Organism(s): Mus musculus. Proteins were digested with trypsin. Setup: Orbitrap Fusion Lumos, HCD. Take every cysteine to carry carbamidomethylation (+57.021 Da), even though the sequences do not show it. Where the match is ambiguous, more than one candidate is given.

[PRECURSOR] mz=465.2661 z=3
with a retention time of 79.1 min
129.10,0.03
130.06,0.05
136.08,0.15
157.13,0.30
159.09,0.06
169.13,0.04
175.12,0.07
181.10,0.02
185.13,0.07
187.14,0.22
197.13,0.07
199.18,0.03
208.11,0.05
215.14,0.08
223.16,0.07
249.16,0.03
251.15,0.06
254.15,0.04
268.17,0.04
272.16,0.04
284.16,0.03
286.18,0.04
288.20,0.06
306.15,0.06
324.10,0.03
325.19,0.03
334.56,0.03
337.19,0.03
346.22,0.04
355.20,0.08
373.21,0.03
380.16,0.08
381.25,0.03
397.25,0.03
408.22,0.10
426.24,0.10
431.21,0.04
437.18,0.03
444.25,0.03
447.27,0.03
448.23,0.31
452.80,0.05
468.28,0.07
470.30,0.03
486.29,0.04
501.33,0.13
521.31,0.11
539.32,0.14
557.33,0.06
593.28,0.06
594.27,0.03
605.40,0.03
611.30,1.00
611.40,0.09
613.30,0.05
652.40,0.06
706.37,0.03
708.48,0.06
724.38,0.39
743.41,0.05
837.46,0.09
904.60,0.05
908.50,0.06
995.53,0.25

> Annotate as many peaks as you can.
136.08 [Y immonium] | 157.13 [a2] | 175.12 [y1] | 185.13 [b2] | 187.14 [int(IT-CO)] | 197.13 [int(IT-H2O)] | 215.14 [int(IT)] | 254.15 [int(LSA-H2O)] | 268.17 [b3-H2O] | 272.16 [int(LSA)] | 286.18 [b3] | 288.20 [y2] | 306.15 [y4^2+] | 324.10 [int(YC)] | 373.21 [int(TLSA)] | 381.25 [b4-H2O] | 431.21 [y3-NH3] | 437.18 [int(IYC)] | 448.23 [y3] | 468.28 [b5-H2O] | 486.29 [b5] | 539.32 [b6-H2O] | 557.33 [b6] | 593.28 [y4-H2O] | 594.27 [y4-NH3] | 611.30 [y4] | 652.40 [b7-H2O] | 724.38 [y5] | 837.46 [y6] | 908.50 [y7] | 995.53 [y8]

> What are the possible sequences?
AITLSALIYCLR
Certainty: 0.99